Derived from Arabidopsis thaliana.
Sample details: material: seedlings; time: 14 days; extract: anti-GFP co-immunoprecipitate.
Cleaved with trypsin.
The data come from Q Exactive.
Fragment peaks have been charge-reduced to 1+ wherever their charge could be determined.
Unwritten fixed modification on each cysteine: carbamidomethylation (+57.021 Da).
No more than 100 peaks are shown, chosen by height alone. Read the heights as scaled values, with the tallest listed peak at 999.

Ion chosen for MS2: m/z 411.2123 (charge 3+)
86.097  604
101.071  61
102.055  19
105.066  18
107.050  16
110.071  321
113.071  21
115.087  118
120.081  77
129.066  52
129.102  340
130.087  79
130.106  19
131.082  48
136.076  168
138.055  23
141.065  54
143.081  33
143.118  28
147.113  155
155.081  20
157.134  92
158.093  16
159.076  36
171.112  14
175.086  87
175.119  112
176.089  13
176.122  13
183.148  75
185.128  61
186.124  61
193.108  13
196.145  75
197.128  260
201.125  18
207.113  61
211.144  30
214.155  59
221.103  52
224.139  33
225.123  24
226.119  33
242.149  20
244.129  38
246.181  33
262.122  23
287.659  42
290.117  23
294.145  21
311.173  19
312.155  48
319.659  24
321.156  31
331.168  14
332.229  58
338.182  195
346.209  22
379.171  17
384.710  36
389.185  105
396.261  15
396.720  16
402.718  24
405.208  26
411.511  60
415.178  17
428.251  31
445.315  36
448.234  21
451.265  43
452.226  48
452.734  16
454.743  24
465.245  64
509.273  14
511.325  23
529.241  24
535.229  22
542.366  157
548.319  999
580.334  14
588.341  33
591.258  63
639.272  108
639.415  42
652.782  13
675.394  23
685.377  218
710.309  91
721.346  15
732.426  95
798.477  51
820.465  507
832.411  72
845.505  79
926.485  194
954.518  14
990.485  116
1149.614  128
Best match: QLSAM[Oxidation]HPIYR 0.99
Theoretical neutral mass: 1230.6179 Da; Error: -2.3 ppm; Intensity explained: 48%; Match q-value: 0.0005; Neutral mass: 1230.615 Da
Annotation:
y1: 175.119
y2: 338.182
y3: 451.265
y4: 548.319
y5: 685.377
y6: 832.411
y7++: 452.226
y8: 990.485
b2: 242.149
y1-NH3: 158.093
y2-NH3: 321.156
y8-CH4SO: 926.485
b2-H2O: 224.139
b2-NH3: 225.123
b3-H2O: 311.173
b3-NH3: 312.155
b5-H2O: 529.241
a1: 101.071
a2: 214.155
parent-H2O+++: 405.208
int SA-CO: 131.082
int SA-H2O: 141.065
int SA: 159.076
int PI-CO: 183.148
int LS: 201.125
int PI: 211.144
imm. L/I: 86.097
imm. H: 110.071
imm. Y: 136.076
y1 M+1: 176.122